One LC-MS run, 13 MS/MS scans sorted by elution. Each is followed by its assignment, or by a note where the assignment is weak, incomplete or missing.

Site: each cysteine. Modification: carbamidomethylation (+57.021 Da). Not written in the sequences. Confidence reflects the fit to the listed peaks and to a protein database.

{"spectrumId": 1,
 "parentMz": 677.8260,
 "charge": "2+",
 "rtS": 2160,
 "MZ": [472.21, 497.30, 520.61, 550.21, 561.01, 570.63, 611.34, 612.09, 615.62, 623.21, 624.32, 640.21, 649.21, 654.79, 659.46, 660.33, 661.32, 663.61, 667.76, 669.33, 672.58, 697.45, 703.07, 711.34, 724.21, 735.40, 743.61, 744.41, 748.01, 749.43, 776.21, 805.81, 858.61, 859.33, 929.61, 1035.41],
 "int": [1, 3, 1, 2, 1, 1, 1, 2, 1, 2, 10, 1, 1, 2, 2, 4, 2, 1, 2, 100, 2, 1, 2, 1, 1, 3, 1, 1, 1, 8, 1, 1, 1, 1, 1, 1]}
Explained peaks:
497.30 y4+
612.09 y5+
669.33 parent-H2O++
Peptide: QTTEALVDANHR
ID confidence: 90%
Also possible: n/a
Mods: none; Monoisotopic mass: 1353.6637 Da; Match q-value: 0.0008; Protein match: Hemerythrin HHE cation binding domain protein (dsmv_0900, S7VDS9); Organism: Desulfococcus multivorans; Measured neutral mass: 1353.637 Da; Residues whose order the peaks leave open: Q1-V7, A9-R12

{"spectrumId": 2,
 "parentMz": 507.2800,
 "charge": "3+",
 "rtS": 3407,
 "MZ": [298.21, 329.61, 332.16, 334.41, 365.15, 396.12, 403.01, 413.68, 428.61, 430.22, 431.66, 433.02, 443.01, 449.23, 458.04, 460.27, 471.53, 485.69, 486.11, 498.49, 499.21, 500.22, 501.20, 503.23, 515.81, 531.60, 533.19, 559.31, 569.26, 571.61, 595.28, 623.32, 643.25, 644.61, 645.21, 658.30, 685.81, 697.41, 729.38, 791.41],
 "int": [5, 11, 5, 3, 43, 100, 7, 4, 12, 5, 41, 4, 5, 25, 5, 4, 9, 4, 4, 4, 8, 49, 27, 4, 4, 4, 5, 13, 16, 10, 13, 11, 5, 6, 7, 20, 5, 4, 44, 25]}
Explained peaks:
332.16 y3+
460.27 y4+
623.32 y5+
791.41 y7+
396.12 y7++
431.66 y8++
559.31 b5+
658.30 b6+
329.61 b6++
729.38 b7+
365.15 b7++
413.68 b8++
449.23 b9++
595.28 b11++
Peptide: KAPDFVAPAYQQGK
ID confidence: 99%
Also possible: n/a
Mods: none; Monoisotopic mass: 1518.7831 Da; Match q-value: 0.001; Protein match: Alkyl hydroperoxide reductase C (dsmv_3170, S7USA3); Organism: Desulfococcus multivorans; Measured neutral mass: 1518.818 Da; Residues whose order the peaks leave open: K1-F5, Q12-K14

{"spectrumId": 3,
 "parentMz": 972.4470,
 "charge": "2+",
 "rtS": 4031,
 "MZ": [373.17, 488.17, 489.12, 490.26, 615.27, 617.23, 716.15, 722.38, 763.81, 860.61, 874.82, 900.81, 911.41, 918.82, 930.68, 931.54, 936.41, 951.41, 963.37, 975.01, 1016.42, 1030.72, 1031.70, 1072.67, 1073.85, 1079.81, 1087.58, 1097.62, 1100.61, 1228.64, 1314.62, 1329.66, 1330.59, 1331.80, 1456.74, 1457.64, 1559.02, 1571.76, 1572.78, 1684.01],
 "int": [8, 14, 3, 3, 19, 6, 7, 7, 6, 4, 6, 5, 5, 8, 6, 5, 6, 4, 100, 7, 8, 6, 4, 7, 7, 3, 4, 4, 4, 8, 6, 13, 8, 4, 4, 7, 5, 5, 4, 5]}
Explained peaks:
615.27 y6+
930.68 y9+
1456.74 y13+
1571.76 y14+
373.17 b3+
488.17 b4+
722.38 b6+
1228.64 b10+
1329.66 b11+
1684.01 b15+
1097.62 b9-H2O+
1087.58 a9+
963.37 parent-H2O++
489.12 b4+ M+1
1330.59 b11+ M+1
1572.78 y14+ M+1
Peptide: RTDDYAYETLTPGAENK
ID confidence: 90%
Also possible: n/a
Mods: none; Monoisotopic mass: 1942.8908 Da; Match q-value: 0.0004; Protein match: Transcriptional regulator, XRE family (dsmv_0423, S7V2Y1); Organism: Desulfococcus multivorans; Measured neutral mass: 1942.879 Da; Residues whose order the peaks leave open: R1-D3, Y5-A6, Y7-E8, T9-L10, P12-E15, N16-K17

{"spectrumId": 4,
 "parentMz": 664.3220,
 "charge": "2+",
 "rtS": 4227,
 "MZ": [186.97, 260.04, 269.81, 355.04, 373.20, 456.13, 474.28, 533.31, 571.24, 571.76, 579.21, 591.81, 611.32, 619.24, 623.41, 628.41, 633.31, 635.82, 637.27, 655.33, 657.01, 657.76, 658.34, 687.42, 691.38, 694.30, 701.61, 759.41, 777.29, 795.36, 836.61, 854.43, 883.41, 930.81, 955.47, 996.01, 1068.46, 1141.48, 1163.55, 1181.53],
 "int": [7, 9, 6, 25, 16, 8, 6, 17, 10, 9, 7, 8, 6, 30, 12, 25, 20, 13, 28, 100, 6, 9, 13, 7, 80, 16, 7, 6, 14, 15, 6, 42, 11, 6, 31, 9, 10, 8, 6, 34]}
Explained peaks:
260.04 y2+
533.31 y4+
691.38 y6+
854.43 y7+
955.47 y8+
1141.48 y10+
571.24 y10++
635.82 y11++
186.97 b2+
474.28 b5+
637.27 b6+
694.30 b7+
795.36 b8+
1068.46 b10+
1181.53 b11+
355.04 b4-H2O+
456.13 b5-H2O+
619.24 b6-H2O+
777.29 b8-H2O+
1163.55 b11-H2O+
373.20 b4+ or y3+
655.33 parent-H2O++
Peptide: GESVTYGTCIIK
ID confidence: 99%
Also possible: n/a
Mods: only the fixed ones; Monoisotopic mass: 1326.6490 Da; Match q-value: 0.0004; Protein match: Tungstate ABC transporter binding protein WtpA (dsmv_1225, S7V930); Organism: Desulfococcus multivorans; Measured neutral mass: 1326.629 Da; Residues whose order the peaks leave open: S3-V4, C9-I10

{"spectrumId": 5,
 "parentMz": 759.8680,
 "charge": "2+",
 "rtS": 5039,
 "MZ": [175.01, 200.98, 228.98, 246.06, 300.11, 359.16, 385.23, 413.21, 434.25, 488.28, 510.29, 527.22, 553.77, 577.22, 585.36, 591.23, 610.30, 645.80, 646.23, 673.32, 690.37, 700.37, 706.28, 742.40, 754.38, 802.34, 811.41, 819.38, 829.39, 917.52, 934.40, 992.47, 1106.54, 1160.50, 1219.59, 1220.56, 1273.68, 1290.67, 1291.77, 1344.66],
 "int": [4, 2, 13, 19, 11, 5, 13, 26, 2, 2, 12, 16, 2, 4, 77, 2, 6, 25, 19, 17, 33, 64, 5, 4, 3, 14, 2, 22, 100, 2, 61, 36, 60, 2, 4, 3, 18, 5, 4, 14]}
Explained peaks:
175.01 y1+
246.06 y2+
359.16 y3+
488.28 y4+
585.36 y5+
700.37 y6+
829.39 y7+
992.47 y8+
1106.54 y9+
553.77 y9++
1219.59 y10+
610.30 y10++
1290.67 y11+
645.80 y11++
228.98 b2+
300.11 b3+
413.21 b4+
527.22 b5+
690.37 b6+
819.38 b7+
934.40 b8+
1160.50 b10+
1273.68 b11+
1344.66 b12+
811.41 y7-H2O+
510.29 b5-NH3+
673.32 b6-NH3+
802.34 b7-NH3+
917.52 b8-NH3+
200.98 a2+
385.23 a4+
1220.56 y10+ M+1
1291.77 y11+ M+1
Peptide: VEAINYEDPEIAR
ID confidence: 99%
Also possible: n/a
Mods: none; Monoisotopic mass: 1517.7362 Da; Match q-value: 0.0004; Protein match: Transcription termination factor Rho (rho, S7TX93); Organism: Desulfococcus multivorans; Measured neutral mass: 1517.721 Da; Residues whose order the peaks leave open: V1-E2

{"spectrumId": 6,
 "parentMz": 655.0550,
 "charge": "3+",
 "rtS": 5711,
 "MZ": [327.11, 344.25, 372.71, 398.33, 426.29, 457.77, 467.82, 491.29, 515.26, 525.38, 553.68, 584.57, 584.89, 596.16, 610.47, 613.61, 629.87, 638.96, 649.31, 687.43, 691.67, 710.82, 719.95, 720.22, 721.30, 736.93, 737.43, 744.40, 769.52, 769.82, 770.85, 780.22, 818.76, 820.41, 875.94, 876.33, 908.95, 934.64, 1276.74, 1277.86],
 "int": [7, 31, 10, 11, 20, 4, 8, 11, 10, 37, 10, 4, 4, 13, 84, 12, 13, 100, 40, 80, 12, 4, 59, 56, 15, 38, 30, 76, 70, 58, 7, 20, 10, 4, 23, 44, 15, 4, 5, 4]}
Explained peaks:
491.29 y4+
687.43 y6+
344.25 y6++
744.40 y7+
372.71 y7++
457.77 y9++
515.26 y10++
613.61 y12++
691.67 y13++
719.95 y14++
769.52 y15++
818.76 y16++
876.33 y17++
584.57 y17+++
327.11 b3+
426.29 b4+
934.64 b9+
467.82 b9++
553.68 b11++
610.47 b12++
1276.74 b13+
638.96 b13++
736.93 b15++
908.95 b18++
710.82 y14-H2O++
629.87 b13-H2O++
398.33 a4+
525.38 b5+ or b10++
649.31 parent-H2O+++
1277.86 b13+ M+1
Peptide: VLNVVGRPVDGLGPVSQEK
ID confidence: 99%
Also possible: n/a
Mods: none; Monoisotopic mass: 1962.0898 Da; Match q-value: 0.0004; Protein match: ATP synthase subunit beta (atpD, S7TQ28); Organism: Desulfococcus multivorans; Measured neutral mass: 1962.143 Da; Residues whose order the peaks leave open: V1-L2, P8-V9, P14-V15, S16-E18

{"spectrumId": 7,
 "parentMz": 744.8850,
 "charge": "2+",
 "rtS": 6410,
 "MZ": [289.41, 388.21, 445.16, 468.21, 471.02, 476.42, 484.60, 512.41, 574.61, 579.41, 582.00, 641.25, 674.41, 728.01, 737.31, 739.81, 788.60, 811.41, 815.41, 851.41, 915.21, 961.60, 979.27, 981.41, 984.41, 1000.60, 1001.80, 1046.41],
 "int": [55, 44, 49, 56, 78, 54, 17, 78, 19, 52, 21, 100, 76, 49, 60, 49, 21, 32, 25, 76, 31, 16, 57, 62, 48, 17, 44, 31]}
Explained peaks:
388.21 y3+
445.16 y4+
574.61 y5+
815.41 y7+
1000.60 y9+
674.41 b6+
Peptide: [-17.0265]-QLTYGQIQEGVNR
ID confidence: 99%
Also possible: n/a
Mods: cyclisation to pyroglutamate on the N-terminus; Monoisotopic mass: 1487.7369 Da; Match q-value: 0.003; Protein match: Benzoate-CoA ligase family (dsmv_3729, S7VKC0); Organism: Desulfococcus multivorans; Measured neutral mass: 1487.755 Da; Residues whose order the peaks leave open: Q1-Y4, G5-Q6, I7-Q8, V11-R13

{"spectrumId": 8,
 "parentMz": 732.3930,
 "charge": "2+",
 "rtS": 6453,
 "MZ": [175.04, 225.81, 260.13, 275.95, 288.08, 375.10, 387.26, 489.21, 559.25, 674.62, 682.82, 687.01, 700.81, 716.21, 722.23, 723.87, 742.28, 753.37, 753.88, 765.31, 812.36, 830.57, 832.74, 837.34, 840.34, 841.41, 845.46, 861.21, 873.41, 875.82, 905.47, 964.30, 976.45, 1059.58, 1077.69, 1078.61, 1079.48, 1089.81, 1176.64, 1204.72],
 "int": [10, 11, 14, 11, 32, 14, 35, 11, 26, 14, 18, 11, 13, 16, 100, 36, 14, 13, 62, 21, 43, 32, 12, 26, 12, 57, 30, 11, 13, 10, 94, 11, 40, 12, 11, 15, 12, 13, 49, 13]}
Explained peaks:
175.04 y1+
288.08 y2+
387.26 y3+
742.28 y6+
905.47 y7+
976.45 y8+
489.21 y8++
1089.81 y9+
1204.72 y10+
682.82 y11++
260.13 b2+
375.10 b3+
559.25 b5+
722.23 b6+
964.30 b8+
1077.69 b9+
1176.64 b10+
1059.58 b9-H2O+
Peptide: VCDLAYNQLVLR
ID confidence: 99%
Also possible: n/a
Mods: only the fixed ones; Monoisotopic mass: 1462.7602 Da; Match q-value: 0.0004; Protein match: Uncharacterized protein (dsmv_0736, S7TGU9); Organism: Desulfococcus multivorans; Measured neutral mass: 1462.771 Da; Residues whose order the peaks leave open: N7-Q8

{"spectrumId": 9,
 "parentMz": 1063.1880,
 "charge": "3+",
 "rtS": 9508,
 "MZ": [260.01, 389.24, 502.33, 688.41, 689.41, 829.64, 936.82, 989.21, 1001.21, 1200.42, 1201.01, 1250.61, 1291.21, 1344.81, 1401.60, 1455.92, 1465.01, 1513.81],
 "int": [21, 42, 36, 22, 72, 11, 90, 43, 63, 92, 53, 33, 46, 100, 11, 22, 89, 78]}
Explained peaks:
260.01 y2+
389.24 y3+
502.33 y4+
688.41 y6+
936.82 b17++
1250.61 b23++
1465.01 b27++
1455.92 b27-H2O++
1200.42 b22++ or b11+
Peptide: YIAQALVDNPDQVSVEEVEGNQTSVLELK
ID confidence: 60%
Also possible: anything else - 40%
Measured neutral mass: 3186.542 Da

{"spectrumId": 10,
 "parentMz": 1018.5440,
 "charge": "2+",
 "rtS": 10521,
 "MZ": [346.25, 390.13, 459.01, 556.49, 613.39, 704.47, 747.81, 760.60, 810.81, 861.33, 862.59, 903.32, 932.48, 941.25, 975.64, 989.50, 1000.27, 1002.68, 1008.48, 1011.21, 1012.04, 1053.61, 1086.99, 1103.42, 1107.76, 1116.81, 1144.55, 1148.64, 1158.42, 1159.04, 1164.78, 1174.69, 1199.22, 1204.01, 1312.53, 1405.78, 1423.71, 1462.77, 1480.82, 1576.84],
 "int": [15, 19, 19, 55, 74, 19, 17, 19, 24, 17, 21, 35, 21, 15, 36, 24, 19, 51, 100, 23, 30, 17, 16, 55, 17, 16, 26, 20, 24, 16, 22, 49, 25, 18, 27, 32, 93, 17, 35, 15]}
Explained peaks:
346.25 y3+
556.49 y5+
613.39 y6+
760.60 y7+
861.33 y8+
932.48 y9+
1174.69 y11+
862.59 b9+
1423.71 b14+
1480.82 b15+
1405.78 b14-H2O+
1462.77 b15-H2O+
Peptide: SFVAGADITELATFGPLQAK
ID confidence: 90%
Also possible: n/a
Mods: none; Monoisotopic mass: 2035.0626 Da; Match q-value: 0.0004; Protein match: Enoyl-CoA hydratase/isomerase (dsmv_0918, S7U6C0); Organism: Desulfococcus multivorans; Measured neutral mass: 2035.073 Da; Residues whose order the peaks leave open: S1-T9, E10-L11, P16-L17, Q18-K20

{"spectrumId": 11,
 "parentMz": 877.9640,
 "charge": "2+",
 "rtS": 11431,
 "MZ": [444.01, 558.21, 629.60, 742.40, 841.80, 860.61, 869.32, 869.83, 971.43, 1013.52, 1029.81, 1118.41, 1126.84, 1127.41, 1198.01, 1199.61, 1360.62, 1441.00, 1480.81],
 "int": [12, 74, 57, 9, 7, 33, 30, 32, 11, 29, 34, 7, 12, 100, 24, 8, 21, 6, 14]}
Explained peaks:
558.21 y5+
629.60 y6+
742.40 y7+
841.80 y8+
1013.52 b10+
1126.84 b11+
444.01 b5+ or y4+
869.32 parent-H2O++
869.83 parent-NH3++
Peptide: DGGDVELVEVLANGIVR
ID confidence: 90%
Also possible: n/a
Mods: none; Monoisotopic mass: 1753.9210 Da; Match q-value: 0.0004; Protein match: Nitrogen-fixing NifU domain-containing protein (dsmv_1105, S7U564); Organism: Desulfococcus multivorans; Measured neutral mass: 1753.913 Da; Residues whose order the peaks leave open: D1-E9, N13-R17

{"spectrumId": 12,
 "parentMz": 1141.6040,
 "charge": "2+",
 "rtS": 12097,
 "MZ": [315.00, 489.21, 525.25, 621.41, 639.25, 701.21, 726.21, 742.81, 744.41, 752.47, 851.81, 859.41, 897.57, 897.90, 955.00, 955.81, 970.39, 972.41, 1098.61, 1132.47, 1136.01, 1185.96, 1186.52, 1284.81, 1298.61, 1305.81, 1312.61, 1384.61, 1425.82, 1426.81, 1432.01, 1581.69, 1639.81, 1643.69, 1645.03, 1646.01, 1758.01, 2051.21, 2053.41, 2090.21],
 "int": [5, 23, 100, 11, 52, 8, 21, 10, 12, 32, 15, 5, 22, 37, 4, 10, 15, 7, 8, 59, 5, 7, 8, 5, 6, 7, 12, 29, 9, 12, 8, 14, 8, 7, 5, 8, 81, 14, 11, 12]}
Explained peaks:
525.25 y5+
639.25 y6+
752.47 y7+
1312.61 y12+
1425.82 y13+
1581.69 y15+
897.90 y17++
955.00 y18++
489.21 b4+
701.21 b6+
970.39 b9+
1098.61 b10+
1643.69 b15+
1758.01 b16+
2051.21 b19+
621.41 y6-H2O+
1284.81 b12-H2O+
2090.21 b20-H2O+
1132.47 parent-H2O++
Peptide: FIIDPDGVIQGFEVLNPPVGR
ID confidence: 99%
Also possible: n/a
Mods: none; Monoisotopic mass: 2281.2107 Da; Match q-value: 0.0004; Protein match: Alkyl hydroperoxide reductase C (dsmv_3169, S7TDC0); Organism: Desulfococcus multivorans; Measured neutral mass: 2281.193 Da; Residues whose order the peaks leave open: F1-I3, P5-D6, G7-V8, G11-V14, P17-V19, G20-R21

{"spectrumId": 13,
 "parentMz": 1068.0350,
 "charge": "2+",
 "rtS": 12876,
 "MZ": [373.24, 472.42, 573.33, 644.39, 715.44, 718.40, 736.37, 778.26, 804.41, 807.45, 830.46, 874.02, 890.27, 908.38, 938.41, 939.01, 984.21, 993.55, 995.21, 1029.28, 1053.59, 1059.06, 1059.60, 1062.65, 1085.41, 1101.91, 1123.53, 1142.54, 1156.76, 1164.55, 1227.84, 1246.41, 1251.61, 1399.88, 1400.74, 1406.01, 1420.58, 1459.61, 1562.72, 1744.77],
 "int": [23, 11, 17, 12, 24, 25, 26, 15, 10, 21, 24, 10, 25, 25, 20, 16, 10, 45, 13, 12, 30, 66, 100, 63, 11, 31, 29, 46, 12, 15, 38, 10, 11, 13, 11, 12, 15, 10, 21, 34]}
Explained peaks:
373.24 y3+
472.42 y4+
644.39 y6+
715.44 y7+
830.46 y8+
993.55 y9+
1227.84 y11+
1399.88 y13+
736.37 b7+
807.45 b8+
908.38 b9+
1142.54 b11+
1420.58 b13+
718.40 b7-H2O+
1744.77 b17-H2O+
573.33 y5+ or b6+
1562.72 b15+ or y14+
1059.06 parent-H2O++
1400.74 y13+ M+1
Peptide: YGPIAAYATYAYDAATVLLK
ID confidence: 99%
Also possible: n/a
Mods: none; Monoisotopic mass: 2134.0987 Da; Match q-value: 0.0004; Protein match: Extracellular ligand-binding receptor (dsmv_1752, S7TZ59); Organism: Desulfococcus multivorans; Measured neutral mass: 2134.055 Da; Residues whose order the peaks leave open: Y1-Y7, Y10-A11, A15-T16, L18-K20

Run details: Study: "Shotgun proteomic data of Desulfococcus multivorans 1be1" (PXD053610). Species of origin: Desulfococcus multivorans DSM 2059. Sample details: strain: 1be1 (DSM 2059); material: cells; extract: whole-cell lysate, tryptic digest (soluble proteins, shotgun). Proteins were proteolysed with trypsin. Instrument: Bruker Daltonics amaZon series. Fragments were measured at unit resolution, so match them within 0.5 m/z.